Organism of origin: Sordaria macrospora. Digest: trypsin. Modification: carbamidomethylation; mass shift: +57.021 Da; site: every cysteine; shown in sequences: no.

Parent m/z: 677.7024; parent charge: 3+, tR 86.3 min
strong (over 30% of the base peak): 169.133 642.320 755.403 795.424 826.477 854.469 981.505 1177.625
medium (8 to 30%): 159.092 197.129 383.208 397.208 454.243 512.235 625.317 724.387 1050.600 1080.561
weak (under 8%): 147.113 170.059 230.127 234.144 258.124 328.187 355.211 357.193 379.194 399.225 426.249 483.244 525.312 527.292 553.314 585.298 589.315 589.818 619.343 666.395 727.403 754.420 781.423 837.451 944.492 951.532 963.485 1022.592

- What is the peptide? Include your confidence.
  RQLEDLVPVWAVLDYSK
Posterior probability: 99%

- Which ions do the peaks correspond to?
  y1	147.113
imm W	159.092
internal-VP-CO	169.133
internal-VP	197.129
internal-WA-CO	230.127
y2	234.144
internal-WA	258.124
internal-DLV	328.187
internal-VWA	357.193
y3-H2O	379.194
internal-PVW	383.208
y3	397.208
internal-AVLD	399.225
internal-PVWA	454.243
y4	512.235
b4	527.292
internal-PVWAV	553.314
y10^2	589.315
y5	625.317
b5	642.320
internal-PVWAVL	666.395
y6	724.387
b6	755.403
y7	795.424
a7	826.477
b7-NH3	837.451
b7	854.469
b8	951.532
y8-H2O	963.485
y8	981.505
a9	1022.592
b9	1050.600
y10	1177.625

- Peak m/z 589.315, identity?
  Peak at m/z 589.315, assigned y10^2: the last 10 residues (PVWAVLDYSK), charge 2+.

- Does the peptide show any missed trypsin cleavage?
  1 missed, following R1.

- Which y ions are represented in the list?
  y1, y2, y3, y4, y5, y6, y7, y8 and y10.

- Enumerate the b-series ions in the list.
  b4, b5, b6, b7, b8 and b9.